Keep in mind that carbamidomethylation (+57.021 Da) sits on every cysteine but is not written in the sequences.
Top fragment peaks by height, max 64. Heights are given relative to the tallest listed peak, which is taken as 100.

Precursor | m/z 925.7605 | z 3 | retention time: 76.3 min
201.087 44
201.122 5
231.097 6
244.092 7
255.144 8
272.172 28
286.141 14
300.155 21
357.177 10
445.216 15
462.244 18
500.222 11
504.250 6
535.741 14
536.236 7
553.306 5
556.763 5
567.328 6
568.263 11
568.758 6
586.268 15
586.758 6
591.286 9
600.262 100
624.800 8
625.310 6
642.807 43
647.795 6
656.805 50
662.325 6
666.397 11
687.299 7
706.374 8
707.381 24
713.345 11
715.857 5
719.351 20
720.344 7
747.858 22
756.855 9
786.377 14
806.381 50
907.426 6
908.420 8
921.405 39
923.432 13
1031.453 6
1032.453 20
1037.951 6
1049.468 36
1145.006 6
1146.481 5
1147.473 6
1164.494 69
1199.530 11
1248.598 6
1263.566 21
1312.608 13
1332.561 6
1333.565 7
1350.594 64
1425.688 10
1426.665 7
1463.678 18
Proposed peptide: AEVYSHVHM(ox)ELISVDQDSGAEW(kyn)PR, 90%
Modified residues: oxidation on M9 and oxidation to kynurenine on W22
Monoisotopic mass: 2774.2606 Da
Mass error: -0.3 ppm
Explained intensity: 75%
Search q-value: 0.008
Measured neutral mass: 2774.260 Da
Residues whose order the peaks leave open: A1-E2, Y4-V7, P23-R24
Fragment matches:
201.087 44 b2
201.122 5 int(IS)
231.097 6 ?
244.092 7 int(DQ)
255.144 8 y2-NH3
272.172 28 y2
286.141 14 ?
300.155 21 b3
357.177 10 ?
445.216 15 b4-H2O
462.244 18 y3
500.222 11 ?
504.250 6 ?
535.741 14 b9^2
536.236 7 ?
553.306 5 ?
556.763 5 ?
567.328 6 ?
568.263 11 ?
568.758 6 ?
586.268 15 ?
586.758 6 ?
591.286 9 y4
600.262 100 b10^2
624.800 8 ?
625.310 6 ?
642.807 43 ?
647.795 6 b11-H2O^2
656.805 50 b11^2
662.325 6 y5
666.397 11 ?
687.299 7 ?
706.374 8 ?
707.381 24 ?
713.345 11 b12^2
715.857 5 ?
719.351 20 y6
720.344 7 ?
747.858 22 b13-H2O^2
756.855 9 b13^2
786.377 14 b7
806.381 50 y7
907.426 6 ?
908.420 8 ?
921.405 39 y8
923.432 13 b8
1031.453 6 y9-H2O
1032.453 20 y9-NH3
1037.951 6 ?
1049.468 36 y9
1145.006 6 ?
1146.481 5 y10-H2O
1147.473 6 y10-NH3
1164.494 69 y10
1199.530 11 b10
1248.598 6 b11-CH4SO
1263.566 21 y11
1312.608 13 b11
1332.561 6 ?
1333.565 7 y12-NH3
1350.594 64 y12
1425.688 10 b12
1426.665 7 ?
1463.678 18 y13

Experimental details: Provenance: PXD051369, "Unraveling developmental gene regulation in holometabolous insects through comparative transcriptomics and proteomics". The biological source of the sample is Bombyx mori. Recorded for this sample: material: whole animal; time: egg, freshly laid (white); stage: egg. Digest: trypsin. The peptide ions were fragmented by HCD; the mass spectrometer was Orbitrap Exploris 480.